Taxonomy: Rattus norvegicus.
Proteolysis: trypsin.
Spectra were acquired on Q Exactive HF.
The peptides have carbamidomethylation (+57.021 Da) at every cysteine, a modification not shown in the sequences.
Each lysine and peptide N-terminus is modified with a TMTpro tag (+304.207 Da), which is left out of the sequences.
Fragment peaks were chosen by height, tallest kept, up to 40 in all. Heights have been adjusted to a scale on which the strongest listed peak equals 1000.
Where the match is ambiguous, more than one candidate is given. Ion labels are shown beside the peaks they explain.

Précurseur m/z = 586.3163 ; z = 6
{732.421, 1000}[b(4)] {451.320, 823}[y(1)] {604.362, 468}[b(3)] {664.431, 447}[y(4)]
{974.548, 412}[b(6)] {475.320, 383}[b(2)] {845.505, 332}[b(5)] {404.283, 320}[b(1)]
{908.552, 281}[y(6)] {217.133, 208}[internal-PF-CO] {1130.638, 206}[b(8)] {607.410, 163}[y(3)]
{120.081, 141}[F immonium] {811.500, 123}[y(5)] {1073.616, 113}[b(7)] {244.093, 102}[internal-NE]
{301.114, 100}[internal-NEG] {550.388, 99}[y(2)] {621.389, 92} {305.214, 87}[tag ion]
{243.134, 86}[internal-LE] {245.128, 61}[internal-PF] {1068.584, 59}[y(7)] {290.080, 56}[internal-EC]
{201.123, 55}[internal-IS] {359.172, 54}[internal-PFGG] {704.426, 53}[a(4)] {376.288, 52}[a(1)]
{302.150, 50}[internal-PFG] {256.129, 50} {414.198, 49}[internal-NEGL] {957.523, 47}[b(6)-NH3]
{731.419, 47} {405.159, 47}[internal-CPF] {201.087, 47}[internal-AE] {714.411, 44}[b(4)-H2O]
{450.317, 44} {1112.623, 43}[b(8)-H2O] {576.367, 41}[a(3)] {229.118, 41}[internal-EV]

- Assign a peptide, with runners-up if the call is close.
    VAEQLEVGMVGVNEGLISSVECPFGGVK (prob. 0.99)

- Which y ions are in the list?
  y1, y2, y3, y4, y5, y6 and y7.

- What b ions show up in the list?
  b1, b2, b3, b4, b5, b6, b7 and b8.

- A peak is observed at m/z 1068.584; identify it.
  m/z 1068.584 is labelled y(7), which refers to the last 7 residues (CPFGGVK), charge 1+.

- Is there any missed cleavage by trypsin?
  The peptide contains none.